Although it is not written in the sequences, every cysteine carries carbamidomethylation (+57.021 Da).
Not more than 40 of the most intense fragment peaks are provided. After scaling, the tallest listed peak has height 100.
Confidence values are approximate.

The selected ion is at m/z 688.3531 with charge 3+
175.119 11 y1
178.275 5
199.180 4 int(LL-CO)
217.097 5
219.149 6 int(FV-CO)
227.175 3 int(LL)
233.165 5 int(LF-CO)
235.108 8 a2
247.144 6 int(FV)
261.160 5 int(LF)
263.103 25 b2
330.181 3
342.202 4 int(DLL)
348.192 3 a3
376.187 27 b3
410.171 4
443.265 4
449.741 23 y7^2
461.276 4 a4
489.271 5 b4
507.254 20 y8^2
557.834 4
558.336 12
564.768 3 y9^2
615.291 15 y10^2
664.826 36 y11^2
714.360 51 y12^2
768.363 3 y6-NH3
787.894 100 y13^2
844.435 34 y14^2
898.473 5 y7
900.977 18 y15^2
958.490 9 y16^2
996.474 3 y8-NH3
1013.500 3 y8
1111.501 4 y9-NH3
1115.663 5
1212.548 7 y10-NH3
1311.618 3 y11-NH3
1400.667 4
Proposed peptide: FDLLFVVTDDIN(-17.03)EIRDR
Estimated confidence: 0.70
Other possibilities: other (prob. 0.30)

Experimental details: This one is from Saccharomyces cerevisiae. Crosslinking mass spectrometry was used to check the 3D organisation of the phosphorylated MCM2-7 double hexamer bound to Sld3-Sld7, especially the flexible Sld3/7 regions, in support of cryo-EM models. A single BS3-crosslinked preparation was digested and fractionated by size exclusion chromatography, and each fraction was analysed by LC-MS/MS, with some fractions injected twice. Conditions of this sample: run type: fraction series; material: purified MCM2-7 double hexamer-Sld3/Sld7 protein complex; treatment: BS3 crosslinking; dose: 5 mM BS3; extract: tryptic peptides, size exclusion enriched crosslinked peptides; fraction: SEC fraction 9. Proteins were digested with trypsin. Acquired on Orbitrap Fusion Lumos.